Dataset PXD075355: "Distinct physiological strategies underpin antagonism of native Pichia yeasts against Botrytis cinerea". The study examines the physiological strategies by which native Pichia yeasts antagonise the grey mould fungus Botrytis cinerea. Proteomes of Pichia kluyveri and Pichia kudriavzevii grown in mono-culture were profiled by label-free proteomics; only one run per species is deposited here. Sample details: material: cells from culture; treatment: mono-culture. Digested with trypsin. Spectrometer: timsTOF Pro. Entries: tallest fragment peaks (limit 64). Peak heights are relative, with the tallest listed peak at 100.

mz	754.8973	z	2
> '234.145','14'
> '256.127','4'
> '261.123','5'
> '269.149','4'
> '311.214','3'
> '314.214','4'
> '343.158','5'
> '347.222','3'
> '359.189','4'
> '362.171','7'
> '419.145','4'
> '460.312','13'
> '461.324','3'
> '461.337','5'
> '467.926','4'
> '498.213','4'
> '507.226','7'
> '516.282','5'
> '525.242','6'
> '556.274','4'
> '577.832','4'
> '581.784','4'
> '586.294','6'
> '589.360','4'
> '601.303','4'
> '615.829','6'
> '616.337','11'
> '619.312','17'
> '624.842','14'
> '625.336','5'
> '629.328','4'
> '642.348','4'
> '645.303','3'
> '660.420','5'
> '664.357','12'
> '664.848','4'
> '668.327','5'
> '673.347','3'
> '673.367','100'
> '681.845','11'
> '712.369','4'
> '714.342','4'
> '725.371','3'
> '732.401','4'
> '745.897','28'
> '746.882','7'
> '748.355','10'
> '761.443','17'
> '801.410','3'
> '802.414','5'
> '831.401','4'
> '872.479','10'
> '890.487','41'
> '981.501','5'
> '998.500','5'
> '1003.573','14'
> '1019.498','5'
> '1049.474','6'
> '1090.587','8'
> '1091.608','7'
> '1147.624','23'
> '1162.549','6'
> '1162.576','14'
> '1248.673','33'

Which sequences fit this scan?
YPTGSIETAELLSK - confident

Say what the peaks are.
y13++ = 673.37 | y8+ = 890.49 | y12+ = 1248.67 | parent-H2O++ = 745.90 | y11+ = 1147.62 | b6+ = 619.31 | y7+ = 761.44 | y12++ = 624.84 | y9+ = 1003.57 | y2+ = 234.15 | y4+ = 460.31 | y13-H2O++ = 664.36 | y8-H2O+ = 872.48 | b7+ = 748.36 | y10+ = 1090.59 | b3+ = 362.17 | b10+ = 1049.47 | y12-H2O++ = 615.83 | b11+ = 1162.55 | b2+ = 261.12 | y5+ = 589.36 | b6-H2O+ = 601.30 | y13-NH3++ = 664.85 | b8-H2O+ = 831.40

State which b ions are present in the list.
b2, b3, b6, b7, b10 and b11.